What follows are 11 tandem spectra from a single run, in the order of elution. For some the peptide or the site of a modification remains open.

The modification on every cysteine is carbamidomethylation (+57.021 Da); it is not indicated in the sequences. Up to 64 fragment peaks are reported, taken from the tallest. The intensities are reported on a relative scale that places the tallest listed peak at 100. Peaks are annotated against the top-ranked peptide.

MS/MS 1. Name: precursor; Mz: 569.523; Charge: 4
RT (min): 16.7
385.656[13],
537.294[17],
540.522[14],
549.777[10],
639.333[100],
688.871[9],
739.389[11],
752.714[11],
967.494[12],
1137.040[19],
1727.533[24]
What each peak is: 967.494: y9, 639.333: y12++, 688.871: y13++, 739.389: y14++
Best match: HLS[Phospho]QDHTVPGRPAASELHSR
P(correct): 0.55
Not ruled out: HLSQDHT[Phospho]VPGRPAASELHSR, 0.05

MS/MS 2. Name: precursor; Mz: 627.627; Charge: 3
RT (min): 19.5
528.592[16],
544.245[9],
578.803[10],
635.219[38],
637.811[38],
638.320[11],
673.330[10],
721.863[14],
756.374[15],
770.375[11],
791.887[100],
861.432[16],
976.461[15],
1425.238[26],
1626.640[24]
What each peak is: 861.432: y8, 976.461: y9, 637.811: y12++, 673.330: y13++, 721.863: y14++, 544.245: y10-NH3++, 756.374: y15-H3PO4++, 791.887: y16-H3PO4++, 770.375: b16-H3PO4++
Best match: SLAS[Phospho]PAGLQDGSAQHHPK
P(correct): 0.90

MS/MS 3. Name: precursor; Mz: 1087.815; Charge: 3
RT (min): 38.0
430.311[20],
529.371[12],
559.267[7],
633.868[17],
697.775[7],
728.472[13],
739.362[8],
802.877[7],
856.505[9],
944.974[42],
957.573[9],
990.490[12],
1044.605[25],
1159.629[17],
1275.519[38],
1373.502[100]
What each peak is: 529.371: y5, 728.472: y7, 957.573: y9, 1044.605: y10, 1159.629: y11, 944.974: y18++, 1373.502: b13, 802.877: y15-NH3++, 1275.519: b13-H3PO4
Best match: S[Phospho]QQSSGRTSGSDDPGICSNTDSTQAQVLLGK
P(correct): 0.15
Not ruled out: SQQS[Phospho]SGRTSGSDDPGICSNTDSTQAQVLLGK, 0.10; SQQSS[Phospho]GRTSGSDDPGICSNTDSTQAQVLLGK, 0.10; SQQSSGRTSGS[Phospho]DDPGICSNTDSTQAQVLLGK, 0.10

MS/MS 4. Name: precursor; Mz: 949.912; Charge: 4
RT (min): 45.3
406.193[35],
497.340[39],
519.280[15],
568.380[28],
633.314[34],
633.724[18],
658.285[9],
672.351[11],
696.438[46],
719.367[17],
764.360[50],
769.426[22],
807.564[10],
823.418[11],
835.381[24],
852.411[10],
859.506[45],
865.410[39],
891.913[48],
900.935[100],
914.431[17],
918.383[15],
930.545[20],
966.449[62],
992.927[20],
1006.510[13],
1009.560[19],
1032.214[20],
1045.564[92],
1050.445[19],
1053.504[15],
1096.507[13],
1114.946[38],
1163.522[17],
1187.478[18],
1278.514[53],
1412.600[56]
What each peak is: 406.193: y4, 519.280: y5, 633.314: y6, 764.360: y7, 865.410: y8, 966.449: y9, 497.340: b5, 568.380: b6, 696.438: b7, 859.506: b8, 930.545: b9, 1045.564: b10, 1163.522: y12-H3PO4, 672.351: b13-NH3++
Best match: KAALLAQYADVTDEEDEADEKDDS[Phospho]GATTMNIGSDK
P(correct): 0.65
Not ruled out: KAALLAQYADVT[Phospho]DEEDEADEKDDSGATTMNIGSDK, 0.20

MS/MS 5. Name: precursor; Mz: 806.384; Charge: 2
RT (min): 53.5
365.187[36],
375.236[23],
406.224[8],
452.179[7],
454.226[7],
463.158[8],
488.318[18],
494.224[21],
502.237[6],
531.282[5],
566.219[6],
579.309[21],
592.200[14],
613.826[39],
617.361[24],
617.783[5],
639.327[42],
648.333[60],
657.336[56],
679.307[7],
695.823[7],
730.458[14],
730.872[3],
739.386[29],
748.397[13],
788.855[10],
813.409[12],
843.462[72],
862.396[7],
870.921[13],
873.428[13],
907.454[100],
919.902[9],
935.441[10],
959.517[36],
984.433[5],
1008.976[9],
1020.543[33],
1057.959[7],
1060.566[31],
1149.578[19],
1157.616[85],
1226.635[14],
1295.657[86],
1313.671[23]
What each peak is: 375.236: y3, 488.318: y4, 617.361: y5, 730.458: y6, 959.517: y8, 1060.566: y9, 1157.616: y10, 579.309: y10++, 1226.635: y11-H3PO4, 613.826: y11-H3PO4++, 1313.671: y12-H3PO4, 657.336: y12-H3PO4++, 454.226: b5-H3PO4
Best match: SLSS[Phospho]PTDNLELSLR
P(correct): 0.98

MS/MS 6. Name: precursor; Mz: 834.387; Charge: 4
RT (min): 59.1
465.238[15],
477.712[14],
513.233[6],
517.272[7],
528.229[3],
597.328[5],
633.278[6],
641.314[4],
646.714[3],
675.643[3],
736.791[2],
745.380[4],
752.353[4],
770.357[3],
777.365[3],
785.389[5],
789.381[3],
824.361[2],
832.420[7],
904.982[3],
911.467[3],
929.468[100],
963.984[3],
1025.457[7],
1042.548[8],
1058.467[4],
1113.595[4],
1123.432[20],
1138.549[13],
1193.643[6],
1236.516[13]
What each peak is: 517.272: y5, 745.380: y7, 832.420: y8, 929.468: y9, 465.238: y9++, 1042.548: y10, 1113.595: y11, 641.314: b7, 770.357: b8, 1123.432: b11, 1236.516: b12, 911.467: y9-H2O, 752.353: b8-H2O, 477.712: b10-H3PO4++, 1025.457: b11-H3PO4, 513.233: b11-H3PO4++, 1138.549: b12-H3PO4, 528.229: int PDDTV
Best match: SPGKAEAES[Phospho]DALPDDTVIESEALPSDIAAEAR
P(correct): 0.50
Not ruled out: S[Phospho]PGKAEAESDALPDDTVIESEALPSDIAAEAR, 0.35

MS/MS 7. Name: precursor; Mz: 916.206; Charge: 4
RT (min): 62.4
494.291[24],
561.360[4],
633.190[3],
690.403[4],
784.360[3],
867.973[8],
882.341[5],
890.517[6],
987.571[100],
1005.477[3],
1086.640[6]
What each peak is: 561.360: y5, 690.403: y6, 890.517: y8, 987.571: y9, 494.291: y9++, 1086.640: y10
Best match: TAS[Phospho]PLPLRPDAPVEKS[Phospho]PEETATQVPSLESLTLK
P(correct): 0.35
Not ruled out: TAS[Phospho]PLPLRPDAPVEKSPEET[Phospho]ATQVPSLESLTLK, 0.05

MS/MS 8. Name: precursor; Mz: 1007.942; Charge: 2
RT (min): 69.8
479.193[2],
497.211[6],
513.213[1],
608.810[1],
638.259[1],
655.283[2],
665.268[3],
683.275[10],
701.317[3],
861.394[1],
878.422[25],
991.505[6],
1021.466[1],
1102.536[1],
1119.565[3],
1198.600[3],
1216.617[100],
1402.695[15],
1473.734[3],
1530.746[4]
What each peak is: 878.422: y8, 991.505: y9, 1119.565: y10, 1216.617: y11, 608.810: y11++, 1402.695: y12, 1473.734: y13, 1530.746: y14, 861.394: y8-NH3, 1102.536: y10-NH3, 1198.600: y11-H2O
Best match: S[Phospho]TSEGAWPQLPSGLSMMR
P(correct): 0.40
Not ruled out: STS[Phospho]EGAWPQLPSGLSMMR, 0.30; ST[Phospho]SEGAWPQLPSGLSMMR, 0.20

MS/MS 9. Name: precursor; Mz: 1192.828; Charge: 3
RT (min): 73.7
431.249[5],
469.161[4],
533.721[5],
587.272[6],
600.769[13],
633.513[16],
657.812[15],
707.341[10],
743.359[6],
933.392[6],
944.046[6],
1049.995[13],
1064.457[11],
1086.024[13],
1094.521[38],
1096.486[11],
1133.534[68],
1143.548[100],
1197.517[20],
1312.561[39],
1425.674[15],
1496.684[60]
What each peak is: 1096.486: y8, 1312.561: y10, 1496.684: y12, 933.392: b9-H3PO4
Best match: S[Phospho]PQPPAEEDEDDFDDTLVAIDTYNCDLHFK
P(correct): 0.50
Not ruled out: SPQPPAEEDEDDFDDT[Phospho]LVAIDTYNCDLHFK, 0.10

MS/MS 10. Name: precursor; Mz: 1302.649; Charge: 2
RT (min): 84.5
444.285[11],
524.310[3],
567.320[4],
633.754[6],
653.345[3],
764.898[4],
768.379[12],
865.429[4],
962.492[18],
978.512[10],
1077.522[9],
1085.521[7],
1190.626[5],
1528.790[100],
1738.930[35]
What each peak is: 444.285: y4, 962.492: y9, 1077.522: y10, 1190.626: y11, 1528.790: y14, 764.898: y14++, 1738.930: y16, 524.310: b5-H3PO4, 653.345: b6-H3PO4, 768.379: b7-H3PO4, 865.429: b8-H3PO4, 978.512: b9-H3PO4
Best match: IIS[Phospho]VEEDPLPQLLDGGFEQPLSK
P(correct): 0.90

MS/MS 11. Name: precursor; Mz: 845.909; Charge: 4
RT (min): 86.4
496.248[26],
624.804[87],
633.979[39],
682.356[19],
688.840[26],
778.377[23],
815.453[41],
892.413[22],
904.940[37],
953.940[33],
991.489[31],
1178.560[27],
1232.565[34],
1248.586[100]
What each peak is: 815.453: y7, 953.940: y17++, 778.377: b10, 892.413: b11, 991.489: b12, 1248.586: b14, 688.840: y13-H3PO4++, 904.940: y17-H3PO4++
Best match: GPQGPGGGGINVQEILTSIMGS[Phospho]PNSHPSEELLK
P(correct): 0.45
Not ruled out: GPQGPGGGGINVQEILTSIMGSPNS[Phospho]HPSEELLK, 0.10

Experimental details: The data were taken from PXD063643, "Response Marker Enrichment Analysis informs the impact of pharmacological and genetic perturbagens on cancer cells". The specimen is from Homo sapiens. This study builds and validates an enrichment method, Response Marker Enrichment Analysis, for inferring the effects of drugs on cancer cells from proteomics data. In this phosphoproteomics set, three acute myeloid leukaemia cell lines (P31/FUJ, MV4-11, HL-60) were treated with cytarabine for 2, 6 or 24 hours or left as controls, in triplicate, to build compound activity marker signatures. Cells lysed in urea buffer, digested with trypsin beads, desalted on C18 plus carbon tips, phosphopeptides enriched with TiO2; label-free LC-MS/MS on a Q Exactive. Experimental condition: strain: MV4-11; material: acute myeloid leukaemia cell line cells; health: acute myeloid leukaemia; extract: phosphopeptide enrichment (TiO2). Peptides were generated by digestion with trypsin. Measured on Q Exactive.